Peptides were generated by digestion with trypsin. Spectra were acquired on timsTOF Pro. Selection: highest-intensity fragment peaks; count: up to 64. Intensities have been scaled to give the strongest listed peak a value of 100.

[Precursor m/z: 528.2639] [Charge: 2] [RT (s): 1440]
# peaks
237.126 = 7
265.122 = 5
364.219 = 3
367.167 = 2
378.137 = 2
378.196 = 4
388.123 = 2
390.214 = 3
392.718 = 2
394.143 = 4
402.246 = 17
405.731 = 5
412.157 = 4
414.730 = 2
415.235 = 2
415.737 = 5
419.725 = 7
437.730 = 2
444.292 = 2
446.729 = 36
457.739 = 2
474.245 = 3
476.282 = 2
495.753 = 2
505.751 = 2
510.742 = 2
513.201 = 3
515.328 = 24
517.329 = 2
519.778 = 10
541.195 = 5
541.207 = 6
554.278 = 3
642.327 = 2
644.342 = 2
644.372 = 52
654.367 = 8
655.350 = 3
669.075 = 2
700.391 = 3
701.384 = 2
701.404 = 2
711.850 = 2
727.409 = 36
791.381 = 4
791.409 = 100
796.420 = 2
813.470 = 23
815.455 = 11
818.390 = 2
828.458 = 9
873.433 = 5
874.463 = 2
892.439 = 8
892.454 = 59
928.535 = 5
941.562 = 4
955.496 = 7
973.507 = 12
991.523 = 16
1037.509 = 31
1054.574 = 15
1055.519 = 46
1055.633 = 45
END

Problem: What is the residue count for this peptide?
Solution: 8 residues.

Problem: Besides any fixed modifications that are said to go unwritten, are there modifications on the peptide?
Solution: Yes. To report: oxidation on M3.

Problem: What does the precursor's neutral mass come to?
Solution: With 1.00728 as the proton mass, (m/z − 1.00728) × 2 = 1054.513 Da.

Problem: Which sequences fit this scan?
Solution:
- YTM[+15.9949]EINIR (prob. 99%)

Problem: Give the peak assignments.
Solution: a2 237.126, b2 265.122, b3-18 394.143, y3 402.246, b3 412.157, y7-64^2+ 414.730, y7-64^2+ isotope 415.235, y7-18^2+ 437.730, y7^2+ 446.729, a4 513.201, y4 515.328, b4 541.195, y5 644.372, y6-64 727.409, y6 791.409, y7-64 828.458, y7 892.454, precursor 1055.519

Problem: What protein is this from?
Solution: Polyunsaturated fatty acid lipoxygenase ALOX15 (ALOX15, P27479), residues 396 to 403.

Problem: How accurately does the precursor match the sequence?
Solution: Calculated m/z 528.2631 implies an error of +1.4 ppm.

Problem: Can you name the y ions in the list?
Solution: y3, y4, y5, y6 and y7.

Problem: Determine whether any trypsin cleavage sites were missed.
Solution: None present.